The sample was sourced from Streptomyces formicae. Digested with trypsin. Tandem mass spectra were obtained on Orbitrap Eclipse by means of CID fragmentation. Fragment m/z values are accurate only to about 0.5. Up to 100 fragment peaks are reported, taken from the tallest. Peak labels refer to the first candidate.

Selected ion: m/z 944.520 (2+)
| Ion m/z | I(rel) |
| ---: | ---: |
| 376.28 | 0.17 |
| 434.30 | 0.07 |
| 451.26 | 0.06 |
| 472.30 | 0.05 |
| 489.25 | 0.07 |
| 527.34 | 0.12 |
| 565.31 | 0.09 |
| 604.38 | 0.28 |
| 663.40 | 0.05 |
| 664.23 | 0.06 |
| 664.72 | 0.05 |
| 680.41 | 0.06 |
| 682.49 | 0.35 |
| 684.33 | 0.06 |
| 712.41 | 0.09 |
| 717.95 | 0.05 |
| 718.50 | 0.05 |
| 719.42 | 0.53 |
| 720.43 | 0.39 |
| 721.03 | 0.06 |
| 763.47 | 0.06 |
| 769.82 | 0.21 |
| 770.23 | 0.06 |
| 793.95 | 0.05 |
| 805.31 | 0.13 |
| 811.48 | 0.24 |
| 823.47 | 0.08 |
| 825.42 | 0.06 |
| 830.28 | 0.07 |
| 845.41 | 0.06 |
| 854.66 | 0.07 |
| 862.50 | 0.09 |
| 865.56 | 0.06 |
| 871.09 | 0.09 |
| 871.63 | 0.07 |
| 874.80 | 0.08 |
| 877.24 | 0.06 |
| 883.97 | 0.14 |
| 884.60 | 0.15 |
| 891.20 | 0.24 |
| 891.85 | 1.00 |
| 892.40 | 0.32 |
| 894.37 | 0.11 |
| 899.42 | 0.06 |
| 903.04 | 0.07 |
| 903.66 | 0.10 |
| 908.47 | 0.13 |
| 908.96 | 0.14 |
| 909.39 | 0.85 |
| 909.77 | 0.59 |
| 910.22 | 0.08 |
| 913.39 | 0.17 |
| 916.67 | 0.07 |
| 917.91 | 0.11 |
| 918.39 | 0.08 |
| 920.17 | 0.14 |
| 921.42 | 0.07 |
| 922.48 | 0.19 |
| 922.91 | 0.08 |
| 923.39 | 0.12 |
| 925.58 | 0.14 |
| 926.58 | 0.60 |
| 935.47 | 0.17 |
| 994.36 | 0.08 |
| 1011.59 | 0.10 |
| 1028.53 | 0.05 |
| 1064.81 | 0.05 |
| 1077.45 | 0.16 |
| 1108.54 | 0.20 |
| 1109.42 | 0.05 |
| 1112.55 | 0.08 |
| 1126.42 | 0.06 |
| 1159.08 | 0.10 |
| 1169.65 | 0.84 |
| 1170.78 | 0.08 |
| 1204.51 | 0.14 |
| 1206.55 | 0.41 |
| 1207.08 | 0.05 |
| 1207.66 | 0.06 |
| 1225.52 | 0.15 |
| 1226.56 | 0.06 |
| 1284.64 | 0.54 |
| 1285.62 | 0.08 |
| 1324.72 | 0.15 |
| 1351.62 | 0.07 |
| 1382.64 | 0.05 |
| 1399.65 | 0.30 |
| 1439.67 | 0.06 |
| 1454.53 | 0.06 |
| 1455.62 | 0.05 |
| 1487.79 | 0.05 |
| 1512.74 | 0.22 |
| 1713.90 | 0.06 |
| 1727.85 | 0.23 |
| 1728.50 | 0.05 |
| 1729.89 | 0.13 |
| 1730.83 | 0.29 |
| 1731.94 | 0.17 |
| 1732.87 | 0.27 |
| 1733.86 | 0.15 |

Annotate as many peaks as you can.
376.28 = b1, 472.30 = y4, 489.25 = b2, 604.38 = b3, 682.49 = y6, 719.42 = b4, 811.48 = y7, 922.48 = y8-H2O, 935.47 = p-H2O²⁺, 1011.59 = y9, 1077.45 = b8, 1112.55 = y10, 1169.65 = y11, 1170.78 = y11+i, 1206.55 = b9, 1284.64 = y12, 1382.64 = y13-NH3, 1399.65 = y13, 1487.79 = b12, 1512.74 = y14, 1713.90 = b14

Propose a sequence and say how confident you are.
{"(tmtpro)-AIDDGTAEEPLALLR": 0.99}

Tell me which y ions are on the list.
y4, y6, y7, y9, y10, y11, y12, y13 and y14.

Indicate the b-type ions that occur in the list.
b1, b2, b3, b4, b8, b9, b12 and b14.

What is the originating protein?
3'-to-5' exoribonuclease RNase R (KY5_2355c, A0A291Q7A2), residues 182 to 196.

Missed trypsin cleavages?
None were missed.